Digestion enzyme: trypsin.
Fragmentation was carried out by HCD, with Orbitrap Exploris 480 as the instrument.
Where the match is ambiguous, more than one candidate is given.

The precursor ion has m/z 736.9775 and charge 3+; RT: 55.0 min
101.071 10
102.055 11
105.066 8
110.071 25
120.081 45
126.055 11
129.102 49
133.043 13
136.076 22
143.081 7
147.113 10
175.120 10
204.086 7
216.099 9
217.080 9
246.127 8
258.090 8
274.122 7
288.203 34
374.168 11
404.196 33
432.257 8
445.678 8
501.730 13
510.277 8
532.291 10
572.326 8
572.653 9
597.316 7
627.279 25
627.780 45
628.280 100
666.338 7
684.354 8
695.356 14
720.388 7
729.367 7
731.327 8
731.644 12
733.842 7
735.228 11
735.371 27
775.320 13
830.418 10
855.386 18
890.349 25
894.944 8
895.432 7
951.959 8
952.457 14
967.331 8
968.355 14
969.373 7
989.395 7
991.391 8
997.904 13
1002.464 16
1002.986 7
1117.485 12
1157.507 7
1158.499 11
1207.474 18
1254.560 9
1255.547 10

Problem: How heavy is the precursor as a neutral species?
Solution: Multiplying (m/z − 1.00728) by 3 gives a neutral mass of 2207.911 Da.

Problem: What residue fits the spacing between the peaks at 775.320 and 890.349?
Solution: The residue mass of aspartate (D) is 115.027, which matches the gap of 115.029.

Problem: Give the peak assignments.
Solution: 147.113 -> y1 +K, 404.196 -> y3 +PC[Carbamidomethyl], 532.291 -> y4 +K, 695.356 -> y5 +Y, 855.386 -> y6 +C[Carbamidomethyl], 1002.464 -> y7 +F, 501.730 -> y7++, 1117.485 -> y8 +D, 775.320 -> b6, 890.349 -> b7 +D, 445.678 -> b7++, 991.391 -> b8 +T, 1207.474 -> b10 +TD, 129.102 -> y1-H2O, 101.071 -> imm(Q), 120.081 -> imm(F), 133.043 -> imm(C(cam)), 136.076 -> imm(Y)

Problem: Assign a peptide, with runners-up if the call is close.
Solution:
1) GQC[Carbamidomethyl]RC[Carbamidomethyl]LDTTDFC[Carbamidomethyl]YKPC[Carbamidomethyl]K | 0.99

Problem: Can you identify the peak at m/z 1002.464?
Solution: Peak m/z 1002.464 -> y7: the last 7 residues (FCYKPCK), charge 1+.

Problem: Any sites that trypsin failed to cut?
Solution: 1 in total, after R4.

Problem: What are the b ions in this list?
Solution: b6, b7, b8 and b10.

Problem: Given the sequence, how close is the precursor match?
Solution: The m/z calculates to 736.9813, so the error is -5.1 ppm.